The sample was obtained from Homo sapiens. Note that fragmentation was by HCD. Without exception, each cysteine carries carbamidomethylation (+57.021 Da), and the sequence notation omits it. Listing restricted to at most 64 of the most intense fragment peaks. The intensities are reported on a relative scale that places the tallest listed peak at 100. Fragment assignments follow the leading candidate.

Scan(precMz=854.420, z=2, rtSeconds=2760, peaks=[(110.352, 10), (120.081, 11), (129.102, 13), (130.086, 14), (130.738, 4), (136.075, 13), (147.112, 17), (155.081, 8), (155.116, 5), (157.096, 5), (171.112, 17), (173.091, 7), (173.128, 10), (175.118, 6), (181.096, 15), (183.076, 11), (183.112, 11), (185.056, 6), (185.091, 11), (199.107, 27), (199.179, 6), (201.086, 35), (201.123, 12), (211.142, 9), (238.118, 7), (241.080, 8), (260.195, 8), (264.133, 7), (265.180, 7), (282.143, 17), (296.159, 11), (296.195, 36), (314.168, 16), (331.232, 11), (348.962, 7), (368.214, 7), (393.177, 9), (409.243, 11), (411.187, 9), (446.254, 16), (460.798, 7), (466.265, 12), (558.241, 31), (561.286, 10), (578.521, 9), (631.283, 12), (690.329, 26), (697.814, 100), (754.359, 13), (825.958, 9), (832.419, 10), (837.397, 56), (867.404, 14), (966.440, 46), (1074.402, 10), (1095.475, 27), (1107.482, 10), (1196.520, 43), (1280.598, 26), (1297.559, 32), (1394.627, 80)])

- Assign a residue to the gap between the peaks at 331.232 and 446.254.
  Gap 115.022: aspartate (D), residue mass 115.027.

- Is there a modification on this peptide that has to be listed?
  No modifications to list.

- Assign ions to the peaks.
  147.112 y1 +K | 260.195 y2 +I | 331.232 y3 +A | 446.254 y4 +D | 561.286 y5 +D | 690.329 y6 +E | 837.397 y7 +F | 966.440 y8 +E | 1095.475 y9 +E | 1196.520 y10 +T | 1297.559 y11 +T | 1394.627 y12 +P | 697.814 y12^2 | 754.359 y13^2 +L | 201.123 b2 +LS | 129.102 y1-H2O | 130.086 y1-NH3 | 183.112 b2-H2O | 296.195 b3-H2O | 173.128 a2 | 171.112 PT-CO internal | 181.096 PT-H2O internal | 199.107 PT internal | 211.142 LP internal | 558.241 PTTEE internal | 120.081 imm(F)

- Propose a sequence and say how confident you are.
  LSLPTTEEFEDDAIK (90%)

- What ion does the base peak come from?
  m/z 697.814 is identified as y12^2, representing the last 12 residues (PTTEEFEDDAIK), charge 2+.

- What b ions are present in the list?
  b2.

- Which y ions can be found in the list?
  y1, y2, y3, y4, y5, y6, y7, y8, y9, y10, y11, y12 and y13.